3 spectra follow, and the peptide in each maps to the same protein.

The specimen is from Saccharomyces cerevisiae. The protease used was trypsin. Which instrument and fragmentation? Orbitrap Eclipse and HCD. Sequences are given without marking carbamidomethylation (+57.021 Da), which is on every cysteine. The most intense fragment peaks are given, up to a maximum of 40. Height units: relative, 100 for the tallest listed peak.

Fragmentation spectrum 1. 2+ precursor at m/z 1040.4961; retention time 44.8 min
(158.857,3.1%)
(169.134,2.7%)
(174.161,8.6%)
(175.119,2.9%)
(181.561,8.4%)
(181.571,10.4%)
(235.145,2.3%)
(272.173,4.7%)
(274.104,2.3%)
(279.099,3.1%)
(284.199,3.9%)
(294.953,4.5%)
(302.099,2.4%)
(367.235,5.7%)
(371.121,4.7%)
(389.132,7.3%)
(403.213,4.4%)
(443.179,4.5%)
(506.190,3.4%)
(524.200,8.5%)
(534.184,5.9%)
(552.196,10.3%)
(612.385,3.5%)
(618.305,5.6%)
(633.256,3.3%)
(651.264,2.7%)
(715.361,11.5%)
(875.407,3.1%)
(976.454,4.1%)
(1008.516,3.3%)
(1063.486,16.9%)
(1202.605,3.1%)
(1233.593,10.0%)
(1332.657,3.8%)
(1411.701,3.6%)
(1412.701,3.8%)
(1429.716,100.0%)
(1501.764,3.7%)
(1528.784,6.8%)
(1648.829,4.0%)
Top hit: SADDYVPVK[Acetyl]STQESQMPR - highly likely
Interpreted peaks:
ion	m/z
y12	1429.716
y9	1063.486
y12^2	715.361
b5	552.196
y10	1233.593
a5	524.200
b4	389.132
y13	1528.784
b5-H2O	534.184
internal PVK[Acetyl]	367.235
y5	618.305
y2	272.173
b4-H2O	371.121
y3	403.213
y8	976.454
y12-NH3	1412.701
y11	1332.657
y12-H2O	1411.701
b6-H2O	633.256
internal DY	279.099
y7	875.407
y1	175.119
b6	651.264
internal ADD	302.099
b3	274.104

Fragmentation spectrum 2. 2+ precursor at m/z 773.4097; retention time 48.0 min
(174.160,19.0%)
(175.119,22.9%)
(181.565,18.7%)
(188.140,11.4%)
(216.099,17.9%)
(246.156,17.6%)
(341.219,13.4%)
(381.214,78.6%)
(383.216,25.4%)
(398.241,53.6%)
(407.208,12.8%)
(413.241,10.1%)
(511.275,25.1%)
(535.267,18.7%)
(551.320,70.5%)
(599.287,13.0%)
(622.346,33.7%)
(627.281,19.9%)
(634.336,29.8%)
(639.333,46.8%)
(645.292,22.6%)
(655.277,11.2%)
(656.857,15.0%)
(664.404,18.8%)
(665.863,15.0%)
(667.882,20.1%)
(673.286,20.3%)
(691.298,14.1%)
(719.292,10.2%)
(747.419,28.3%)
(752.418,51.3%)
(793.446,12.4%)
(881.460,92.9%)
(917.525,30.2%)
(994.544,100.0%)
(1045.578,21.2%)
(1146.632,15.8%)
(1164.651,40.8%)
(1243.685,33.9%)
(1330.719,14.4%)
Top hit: TNSPTQK[Acetyl]IVQTMR - almost certain
Interpreted peaks:
ion	m/z
y10	1243.685
y10^2	622.346
y7	917.525
y5	634.336
y6	747.419
y1	175.119
y8	1045.578
y4	535.267
b2	216.099
y9	1146.632
y11-H2O^2	656.857
y11^2	665.863
y11	1330.719
internal IVQ	341.219
y3	407.208

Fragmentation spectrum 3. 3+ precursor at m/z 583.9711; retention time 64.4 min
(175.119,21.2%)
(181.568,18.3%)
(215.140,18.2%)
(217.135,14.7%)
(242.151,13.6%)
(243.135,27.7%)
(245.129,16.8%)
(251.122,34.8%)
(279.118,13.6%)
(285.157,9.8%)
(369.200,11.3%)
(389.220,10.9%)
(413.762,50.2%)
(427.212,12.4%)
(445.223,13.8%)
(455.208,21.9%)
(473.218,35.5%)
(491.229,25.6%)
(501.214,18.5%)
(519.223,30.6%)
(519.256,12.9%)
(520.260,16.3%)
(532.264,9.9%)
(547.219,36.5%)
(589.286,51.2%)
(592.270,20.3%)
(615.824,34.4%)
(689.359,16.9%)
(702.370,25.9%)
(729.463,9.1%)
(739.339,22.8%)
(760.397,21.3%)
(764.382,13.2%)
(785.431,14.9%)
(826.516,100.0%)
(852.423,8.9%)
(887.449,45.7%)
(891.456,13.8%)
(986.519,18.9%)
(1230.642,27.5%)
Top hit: MFAK[Acetyl]PFVGQLGYGHR - almost certain
Interpreted peaks:
ion	m/z
y5	589.286
y8	887.449
a2	251.122
y11^2	615.824
y11	1230.642
y6	702.370
y1	175.119
y9	986.519
b4	520.260
b2	279.118
b6	764.382
y3	369.200
internal FAK[Acetyl]	389.220
y4	532.264
internal VGQ	285.157

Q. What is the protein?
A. Protein SOF1 (SOF1, P33750).

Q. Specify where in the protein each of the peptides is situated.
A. SADDYVPVKSTQESQMPR (9-26), MFAKPFVGQLGYGHR (53-67), TNSPTQKIVQTMR (251-263).

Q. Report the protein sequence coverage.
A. 46 out of 489 residues (9%).